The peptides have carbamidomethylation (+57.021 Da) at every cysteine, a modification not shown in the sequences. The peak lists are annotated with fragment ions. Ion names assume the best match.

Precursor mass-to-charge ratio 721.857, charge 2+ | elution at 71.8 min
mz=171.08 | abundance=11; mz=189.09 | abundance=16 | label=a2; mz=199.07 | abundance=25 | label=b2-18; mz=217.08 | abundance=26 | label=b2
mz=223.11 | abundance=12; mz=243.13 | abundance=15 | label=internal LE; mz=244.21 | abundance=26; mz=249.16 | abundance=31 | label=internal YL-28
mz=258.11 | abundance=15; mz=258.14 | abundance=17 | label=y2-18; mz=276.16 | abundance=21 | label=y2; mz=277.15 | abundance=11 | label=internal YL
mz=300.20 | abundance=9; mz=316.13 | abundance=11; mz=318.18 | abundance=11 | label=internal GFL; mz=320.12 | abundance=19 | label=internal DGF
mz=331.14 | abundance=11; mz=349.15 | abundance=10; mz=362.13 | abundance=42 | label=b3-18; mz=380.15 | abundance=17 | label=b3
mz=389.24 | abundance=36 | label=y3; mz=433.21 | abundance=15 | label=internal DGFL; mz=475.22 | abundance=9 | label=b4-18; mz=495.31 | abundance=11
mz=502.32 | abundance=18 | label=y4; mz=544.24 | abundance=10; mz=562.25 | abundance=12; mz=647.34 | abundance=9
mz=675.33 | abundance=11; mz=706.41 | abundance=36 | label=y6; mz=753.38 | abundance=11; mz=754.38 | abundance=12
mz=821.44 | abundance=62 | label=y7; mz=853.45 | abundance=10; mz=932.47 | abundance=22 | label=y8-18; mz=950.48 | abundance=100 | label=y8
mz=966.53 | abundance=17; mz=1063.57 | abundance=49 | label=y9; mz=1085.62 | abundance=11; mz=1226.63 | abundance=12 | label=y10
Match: ESYLEDGFLLEK 99%
Modified residues: none
Formula: C66H99N13O23
Monoisotopic mass: 1441.6977 Da
Bond coverage: 8 of 11
Protein match: CCT-beta (EHI_103270, C4LVH2)
Location: 212-223
Taxon: Entamoeba histolytica
Residues whose order the peaks leave open: E1-S2, G7-F8, E11-K12

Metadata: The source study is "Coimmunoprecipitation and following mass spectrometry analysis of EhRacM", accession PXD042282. Material from Entamoeba histolytica HM-1:IMSS was analysed. The proteins had been digested by trypsin. MS used: Orbitrap Fusion Lumos.